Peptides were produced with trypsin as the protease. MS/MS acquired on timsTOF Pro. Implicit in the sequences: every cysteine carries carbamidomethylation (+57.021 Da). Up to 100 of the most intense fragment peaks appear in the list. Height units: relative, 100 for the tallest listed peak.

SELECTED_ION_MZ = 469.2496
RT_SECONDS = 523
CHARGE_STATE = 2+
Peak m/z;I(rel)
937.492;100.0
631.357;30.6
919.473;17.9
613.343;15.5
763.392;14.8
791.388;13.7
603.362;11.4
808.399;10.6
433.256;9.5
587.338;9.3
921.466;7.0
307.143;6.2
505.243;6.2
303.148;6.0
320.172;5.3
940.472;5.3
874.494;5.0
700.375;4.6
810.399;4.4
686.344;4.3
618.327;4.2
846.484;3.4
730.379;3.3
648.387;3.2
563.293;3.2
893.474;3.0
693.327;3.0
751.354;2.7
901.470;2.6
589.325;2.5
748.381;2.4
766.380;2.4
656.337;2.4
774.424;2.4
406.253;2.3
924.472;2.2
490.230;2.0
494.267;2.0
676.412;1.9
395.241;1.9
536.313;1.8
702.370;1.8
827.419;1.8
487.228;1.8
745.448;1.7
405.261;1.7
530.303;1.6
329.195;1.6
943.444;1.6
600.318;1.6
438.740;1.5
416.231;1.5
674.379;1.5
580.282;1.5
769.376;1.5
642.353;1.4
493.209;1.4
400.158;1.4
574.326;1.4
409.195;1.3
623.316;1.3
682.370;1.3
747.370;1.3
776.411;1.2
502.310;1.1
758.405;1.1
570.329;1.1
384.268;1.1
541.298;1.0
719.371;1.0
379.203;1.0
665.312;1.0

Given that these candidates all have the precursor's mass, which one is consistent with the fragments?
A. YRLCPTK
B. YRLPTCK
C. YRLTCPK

Candidate B.

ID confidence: 99%
Peak annotations: 303.148 is b2-NH3, 307.143 is y2, 320.172 is b2, 379.203 is y6-NH3^2, 405.261 is a3, 416.231 is b3-NH3, 433.256 is b3, 487.228 is y4-H2O, 502.310 is a4, 505.243 is y4, 530.303 is b4, 600.318 is y5-H2O, 603.362 is a5, 613.343 is b5-H2O, 618.327 is y5, 631.357 is b5, 763.392 is a6, 774.424 is y6, 791.388 is b6, 937.492 is precursor